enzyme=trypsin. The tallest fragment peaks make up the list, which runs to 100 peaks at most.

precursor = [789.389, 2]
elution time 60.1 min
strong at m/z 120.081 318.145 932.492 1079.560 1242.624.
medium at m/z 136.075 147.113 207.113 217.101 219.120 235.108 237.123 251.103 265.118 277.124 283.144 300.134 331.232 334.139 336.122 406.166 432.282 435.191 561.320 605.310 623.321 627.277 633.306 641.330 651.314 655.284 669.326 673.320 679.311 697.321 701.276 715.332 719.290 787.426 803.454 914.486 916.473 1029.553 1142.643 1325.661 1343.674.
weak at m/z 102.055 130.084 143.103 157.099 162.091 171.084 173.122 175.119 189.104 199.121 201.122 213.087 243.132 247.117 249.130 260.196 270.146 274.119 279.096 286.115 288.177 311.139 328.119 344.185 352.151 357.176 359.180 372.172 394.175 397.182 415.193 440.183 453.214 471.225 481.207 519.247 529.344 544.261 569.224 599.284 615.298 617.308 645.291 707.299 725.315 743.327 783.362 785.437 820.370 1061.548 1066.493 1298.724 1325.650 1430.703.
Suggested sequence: FSTYFEEIETAIK, firm, 99%
Theoretical neutral mass: 1576.7661 Da | Share of listed intensity explained: 51%
Marked peaks:
  102.055 E immonium
  120.081 F immonium
  136.075 Y immonium
  147.113 y1
  207.113 a2
  235.108 b2
  237.123 int. TY-CO
  243.132 int. EI
  260.196 y2
  265.118 int. TY
  283.144 int. YF-CO
  311.139 int. YF
  318.145 b3-H2O
  331.232 y3
  334.139 int. STY-H2O
  352.151 int. STY
  432.282 y4
  440.183 int. YFE
  481.207 b4-H2O
  519.247 int. FEEI
  561.320 y5
  569.224 int. YFEE
  785.437 y7-H2O
  803.454 y7
  914.486 y8-H2O
  932.492 y8
  1061.548 y9-H2O
  1079.560 y9
  1242.624 y10
  1325.661 y11-H2O
  1343.674 y11
  1430.703 y12